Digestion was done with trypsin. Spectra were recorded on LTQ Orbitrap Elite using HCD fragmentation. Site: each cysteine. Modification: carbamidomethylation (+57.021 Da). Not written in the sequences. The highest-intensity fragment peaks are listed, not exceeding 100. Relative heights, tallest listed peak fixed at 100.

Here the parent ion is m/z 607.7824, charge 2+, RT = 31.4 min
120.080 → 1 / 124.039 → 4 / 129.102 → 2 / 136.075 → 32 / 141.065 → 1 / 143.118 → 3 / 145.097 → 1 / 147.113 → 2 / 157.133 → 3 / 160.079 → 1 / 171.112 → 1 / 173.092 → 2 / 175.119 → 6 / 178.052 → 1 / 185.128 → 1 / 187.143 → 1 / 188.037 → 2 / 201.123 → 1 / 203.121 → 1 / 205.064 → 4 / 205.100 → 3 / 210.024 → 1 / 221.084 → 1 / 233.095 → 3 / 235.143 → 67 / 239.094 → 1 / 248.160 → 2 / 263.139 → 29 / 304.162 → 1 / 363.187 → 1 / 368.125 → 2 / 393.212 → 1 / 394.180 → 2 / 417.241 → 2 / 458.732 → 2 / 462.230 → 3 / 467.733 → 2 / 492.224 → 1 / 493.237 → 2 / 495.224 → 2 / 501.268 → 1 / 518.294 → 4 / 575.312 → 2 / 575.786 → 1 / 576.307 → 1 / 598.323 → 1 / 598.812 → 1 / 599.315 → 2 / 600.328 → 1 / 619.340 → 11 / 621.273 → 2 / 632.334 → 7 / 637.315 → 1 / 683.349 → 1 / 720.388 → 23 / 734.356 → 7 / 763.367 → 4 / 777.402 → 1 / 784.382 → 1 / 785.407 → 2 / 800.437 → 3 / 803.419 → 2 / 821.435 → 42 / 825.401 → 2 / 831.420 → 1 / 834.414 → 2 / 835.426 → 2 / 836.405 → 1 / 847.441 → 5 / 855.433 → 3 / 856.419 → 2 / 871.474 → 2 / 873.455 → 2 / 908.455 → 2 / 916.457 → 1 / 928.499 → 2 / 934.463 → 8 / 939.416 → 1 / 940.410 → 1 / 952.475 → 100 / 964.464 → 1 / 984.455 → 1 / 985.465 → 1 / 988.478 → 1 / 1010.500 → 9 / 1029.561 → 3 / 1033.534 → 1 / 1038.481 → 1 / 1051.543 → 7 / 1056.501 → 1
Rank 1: GM[+15.9949]YLLEEDTK, probable, 90%
Elemental formula: C52H83N11O20S
Error: -2.8 ppm
Backbone bonds with an ion: 8 of 9
Peak assignments: 129.102 y1-H2O, 136.075 immonium Y, 141.065 b2-CH4SO, 147.113 y1, 205.064 b2, 248.160 y2, 363.187 y3, 368.125 b3, 492.224 y4, 575.786 precursor-CH4SO++, 621.273 y5, 734.356 y6, 847.441 y7, 1010.500 y8
Likely interfering peptide: YVMTTTTLER/2 at m/z 607.81, with 175.119 y1, 263.139 b2, 304.162 y2, 394.180 b3, 495.224 b4, 518.294 y4, 619.340 y5, 720.388 y6, 821.435 y7, 952.475 y8, 1051.543 y9